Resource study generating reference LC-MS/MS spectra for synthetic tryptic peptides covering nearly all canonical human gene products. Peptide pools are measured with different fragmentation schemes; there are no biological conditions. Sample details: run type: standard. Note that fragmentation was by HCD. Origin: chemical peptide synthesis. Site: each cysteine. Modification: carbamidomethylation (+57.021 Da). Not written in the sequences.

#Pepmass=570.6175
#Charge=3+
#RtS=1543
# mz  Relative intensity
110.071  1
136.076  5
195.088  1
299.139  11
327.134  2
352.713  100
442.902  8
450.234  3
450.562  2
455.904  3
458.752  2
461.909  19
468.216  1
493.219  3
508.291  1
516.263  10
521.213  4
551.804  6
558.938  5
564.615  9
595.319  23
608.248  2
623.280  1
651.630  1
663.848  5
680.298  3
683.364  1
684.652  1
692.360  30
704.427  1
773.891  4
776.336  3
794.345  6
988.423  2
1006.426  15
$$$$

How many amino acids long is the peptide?
Its length is 14 residues.

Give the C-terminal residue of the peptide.
Arginine, R.

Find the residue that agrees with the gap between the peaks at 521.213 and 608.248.
Here the gap is 87.035, a match for serine (S) with its residue mass of 87.032.

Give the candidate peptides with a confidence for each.
1. YYGHSSVPDYRPLR: 0.99

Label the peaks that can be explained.
110.071: H immonium
136.076: Y immonium
195.088: internal GH
299.139: a2
327.134: b2
352.713: y5²⁺
442.902: y11³⁺
458.752: y7²⁺
461.909: y12³⁺
493.219: a4
508.291: y8²⁺
516.263: y13³⁺
521.213: b4
551.804: y9²⁺
564.615: precursor-H2O³⁺
595.319: y10²⁺
608.248: b5
663.848: y11²⁺
692.360: y12²⁺
773.891: y13²⁺
776.336: b7-H2O
794.345: b7
988.423: b9-H2O
1006.426: b9